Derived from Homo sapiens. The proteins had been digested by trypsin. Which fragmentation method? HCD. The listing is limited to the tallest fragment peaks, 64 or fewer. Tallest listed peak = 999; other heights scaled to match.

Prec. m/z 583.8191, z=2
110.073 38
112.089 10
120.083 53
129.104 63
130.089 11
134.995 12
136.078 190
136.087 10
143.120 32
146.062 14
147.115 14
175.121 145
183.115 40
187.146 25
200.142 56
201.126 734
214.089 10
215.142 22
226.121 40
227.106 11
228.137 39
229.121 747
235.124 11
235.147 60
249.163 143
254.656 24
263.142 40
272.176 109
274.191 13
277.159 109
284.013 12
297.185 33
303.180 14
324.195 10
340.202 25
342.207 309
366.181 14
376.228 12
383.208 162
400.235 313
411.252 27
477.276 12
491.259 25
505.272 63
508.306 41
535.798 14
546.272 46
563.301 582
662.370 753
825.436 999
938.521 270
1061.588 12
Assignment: N[+0.9840]LLYVYPQR - 0.99
Mods: deamidation on N1 | Molecular formula: C55H83N13O15 | Monoisotopic mass: 1165.6132 Da | Explained intensity: 88% | Bonds covered: 7 of 8 | Protein: Dedicator of cytokinesis protein 8 (DOCK8, Q8NF50) | Position in protein: 561-569 | Protein's organism: Homo sapiens | Neutral mass: 1165.624 Da
Assignments:
175.121 y1 +R
303.180 y2 +Q
400.235 y3 +P
563.301 y4 +Y
662.370 y5 +V
825.436 y6 +Y
938.521 y7 +L
229.121 b2 +N[+0.9840]L
342.207 b3 +L
505.272 b4 +Y
383.208 y3-17
546.272 y4-17
324.195 b3-18
201.126 a2
477.276 a4
226.121 internal PQ
235.147 internal YV-28
249.163 internal LY-28
263.142 internal YV
277.159 internal LY
376.228 internal LYV
112.089 Imm-R-17
136.078 Imm-Y